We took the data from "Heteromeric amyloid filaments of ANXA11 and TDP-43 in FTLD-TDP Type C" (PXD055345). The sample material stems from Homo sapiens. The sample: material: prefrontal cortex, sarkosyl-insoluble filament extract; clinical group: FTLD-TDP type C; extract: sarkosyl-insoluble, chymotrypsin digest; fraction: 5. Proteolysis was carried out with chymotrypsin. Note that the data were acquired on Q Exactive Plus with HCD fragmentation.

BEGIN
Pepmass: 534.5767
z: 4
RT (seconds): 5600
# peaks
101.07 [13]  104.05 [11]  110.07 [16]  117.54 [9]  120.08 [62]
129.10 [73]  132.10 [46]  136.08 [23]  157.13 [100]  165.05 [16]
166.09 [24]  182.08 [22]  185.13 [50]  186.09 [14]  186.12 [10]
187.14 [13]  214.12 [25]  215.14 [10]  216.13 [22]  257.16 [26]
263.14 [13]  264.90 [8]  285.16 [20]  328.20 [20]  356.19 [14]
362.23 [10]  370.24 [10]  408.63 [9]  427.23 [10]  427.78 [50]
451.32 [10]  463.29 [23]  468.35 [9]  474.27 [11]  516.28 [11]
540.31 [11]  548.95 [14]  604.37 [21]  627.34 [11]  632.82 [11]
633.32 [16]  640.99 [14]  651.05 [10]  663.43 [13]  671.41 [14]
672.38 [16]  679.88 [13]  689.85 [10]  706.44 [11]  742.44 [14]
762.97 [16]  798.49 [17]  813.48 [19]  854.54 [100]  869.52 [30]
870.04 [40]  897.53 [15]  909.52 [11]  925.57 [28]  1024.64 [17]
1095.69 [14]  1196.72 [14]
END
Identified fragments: y1 at 132.10, y7 at 854.54, y7++ at 427.78, y8 at 925.57, y8++ at 463.29, y9 at 1024.64, y10 at 1095.69, y11 at 1196.72, y13++ at 706.44, y14++ at 762.97, y15++ at 798.49, y17++ at 869.52, y20+++ at 651.05, b2 at 185.13, b7 at 540.31, y6-H2O++ at 370.24, a2 at 157.13, internal AGG at 186.09, internal GGV at 214.12, internal SK at 216.13, internal AGGV at 285.16
Putative peptide: LAGGVAAAISKTAVAPIERVKL
P(correct): 0.99
Not ruled out: none in contention
Modifications: none | Monoisotopic mass: 2134.2838 Da | Precursor error: -2.8 ppm | Explained intensity: 47% | Protein match: ADP/ATP translocase 2 (SLC25A5, P05141) | Taxon: Homo sapiens